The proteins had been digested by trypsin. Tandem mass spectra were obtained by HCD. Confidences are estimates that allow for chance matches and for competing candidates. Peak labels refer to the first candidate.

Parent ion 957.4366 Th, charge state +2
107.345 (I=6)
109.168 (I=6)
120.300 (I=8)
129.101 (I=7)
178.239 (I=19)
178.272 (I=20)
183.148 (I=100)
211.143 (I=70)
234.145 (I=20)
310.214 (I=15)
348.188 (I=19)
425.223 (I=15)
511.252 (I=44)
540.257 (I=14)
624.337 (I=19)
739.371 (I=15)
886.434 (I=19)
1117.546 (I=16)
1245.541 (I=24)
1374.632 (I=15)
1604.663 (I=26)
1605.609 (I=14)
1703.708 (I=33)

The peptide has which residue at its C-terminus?
Lysine, i.e. K.

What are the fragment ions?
{"y2": 234.145, "y3": 348.188, "y4": 511.252, "y5": 624.337, "y6": 739.371, "y7": 886.434, "y10": 1245.541, "y11": 1374.632, "y13": 1604.663, "y14": 1703.708, "b2": 211.143, "b3": 310.214, "b5": 540.257, "a2": 183.148}

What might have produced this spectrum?
PIVDDEETEFDIYNSK
Conf.: high

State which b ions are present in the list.
b2, b3 and b5.

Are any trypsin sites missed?
No site was missed.

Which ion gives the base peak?
The peak at m/z 183.148 belongs to a2, i.e. the first 2 residues (PI), charge 1+, minus CO.